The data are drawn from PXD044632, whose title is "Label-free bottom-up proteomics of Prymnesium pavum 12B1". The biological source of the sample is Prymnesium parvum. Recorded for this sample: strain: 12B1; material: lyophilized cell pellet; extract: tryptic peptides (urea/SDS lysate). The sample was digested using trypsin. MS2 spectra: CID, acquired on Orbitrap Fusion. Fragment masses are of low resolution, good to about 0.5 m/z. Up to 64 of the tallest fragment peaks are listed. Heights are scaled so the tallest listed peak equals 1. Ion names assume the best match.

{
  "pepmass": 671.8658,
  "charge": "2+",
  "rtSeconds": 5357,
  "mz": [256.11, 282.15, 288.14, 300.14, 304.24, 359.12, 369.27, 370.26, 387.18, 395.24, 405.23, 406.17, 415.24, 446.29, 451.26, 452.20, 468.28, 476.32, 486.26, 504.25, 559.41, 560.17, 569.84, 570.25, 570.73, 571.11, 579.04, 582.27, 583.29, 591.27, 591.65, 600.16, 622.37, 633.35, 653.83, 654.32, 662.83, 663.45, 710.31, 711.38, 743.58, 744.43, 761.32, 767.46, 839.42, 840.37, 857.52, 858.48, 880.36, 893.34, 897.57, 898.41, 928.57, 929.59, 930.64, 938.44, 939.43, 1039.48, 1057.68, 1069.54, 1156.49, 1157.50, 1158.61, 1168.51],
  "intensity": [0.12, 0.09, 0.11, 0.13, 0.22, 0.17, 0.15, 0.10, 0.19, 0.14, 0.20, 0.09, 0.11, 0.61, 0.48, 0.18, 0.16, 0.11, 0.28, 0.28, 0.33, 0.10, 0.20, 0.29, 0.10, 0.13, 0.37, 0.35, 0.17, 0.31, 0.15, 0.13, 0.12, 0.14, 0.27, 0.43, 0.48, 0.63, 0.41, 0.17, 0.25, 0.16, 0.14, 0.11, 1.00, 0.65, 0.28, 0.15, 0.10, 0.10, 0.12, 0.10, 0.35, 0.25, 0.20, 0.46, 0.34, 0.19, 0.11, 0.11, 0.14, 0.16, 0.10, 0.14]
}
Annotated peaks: y2 (288.14); y3 (359.12); y4 (446.29); y5 (559.41); y7 (743.58); y8 (857.52); y9 (928.57); y10 (1057.68); b4 (415.24); b5 (486.26); b6 (600.16); b9 (897.57); b12 (1168.51); b5-H2O (468.28); b6-H2O (582.27); b7-NH3 (654.32); b8-NH3 (767.46); a4 (387.18); precursor-H2O 2+ (662.83); y8 13C (858.48); y9 13C (929.59)
Candidates, best first: {"SPTEANALLSAIR": "99%"}
Molecular formula: C57H99N17O20
Monoisotopic mass: 1341.7252 Da
Bond coverage: 9 of 12
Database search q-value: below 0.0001
Measured neutral mass: 1341.717 Da
Order taken from the database: S1-T3, A7-L8